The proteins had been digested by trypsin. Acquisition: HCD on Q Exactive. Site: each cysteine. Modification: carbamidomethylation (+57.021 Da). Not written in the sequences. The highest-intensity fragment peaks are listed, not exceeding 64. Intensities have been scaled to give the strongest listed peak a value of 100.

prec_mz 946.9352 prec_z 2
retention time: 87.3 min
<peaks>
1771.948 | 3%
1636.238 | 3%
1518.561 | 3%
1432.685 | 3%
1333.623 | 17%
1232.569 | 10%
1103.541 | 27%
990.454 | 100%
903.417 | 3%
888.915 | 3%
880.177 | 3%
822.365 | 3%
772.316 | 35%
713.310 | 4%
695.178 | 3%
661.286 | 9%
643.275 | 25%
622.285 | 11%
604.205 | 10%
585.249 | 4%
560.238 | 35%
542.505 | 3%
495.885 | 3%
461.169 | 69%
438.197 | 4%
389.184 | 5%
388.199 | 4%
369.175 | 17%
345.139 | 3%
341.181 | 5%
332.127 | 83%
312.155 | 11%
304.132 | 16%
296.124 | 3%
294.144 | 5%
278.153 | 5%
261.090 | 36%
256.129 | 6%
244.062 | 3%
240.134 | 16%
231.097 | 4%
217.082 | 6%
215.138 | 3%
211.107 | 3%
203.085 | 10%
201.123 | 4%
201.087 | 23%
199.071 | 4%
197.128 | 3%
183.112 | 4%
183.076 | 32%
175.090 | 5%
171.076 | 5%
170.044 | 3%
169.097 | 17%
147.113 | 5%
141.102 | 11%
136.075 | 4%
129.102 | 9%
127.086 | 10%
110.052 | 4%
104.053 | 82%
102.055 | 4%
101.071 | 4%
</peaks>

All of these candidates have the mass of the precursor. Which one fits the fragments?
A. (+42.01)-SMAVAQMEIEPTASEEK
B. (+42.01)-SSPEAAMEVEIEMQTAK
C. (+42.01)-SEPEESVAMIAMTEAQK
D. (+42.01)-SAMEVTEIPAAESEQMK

The answer is (+42.01)-SAMEVTEIPAAESEQMK, option D. Matched b and y ions per candidate: 3 for A, 3 for B, 1 for C and 14 for D.

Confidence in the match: 99%
What each peak is:
101.071 → Imm-Q
102.055 → a1
104.053 → Imm-M
129.102 → y1-H2O
141.102 → internal PA-CO
147.113 → y1
169.097 → internal PA
175.090 → internal AM-CO
183.076 → b2-H2O
183.112 → internal VT-H2O
199.071 → internal ES-H2O
201.087 → b2
201.123 → internal VT
203.085 → internal AM
217.082 → internal ES
231.097 → internal TE
240.134 → internal PAA
261.090 → internal ME
278.153 → y2
304.132 → a3
332.127 → b3
345.139 → internal SEQ
369.175 → internal PAAE
388.199 → y3-H2O
389.184 → y3-NH3
438.197 → y8-H2O^2
461.169 → b4
560.238 → b5
585.249 → internal PAAESE
622.285 → y5
643.275 → b6-H2O
661.286 → b6
772.316 → b7-H2O
822.365 → y7
903.417 → b8
990.454 → y9
1103.541 → y10
1333.623 → y12
1432.685 → y13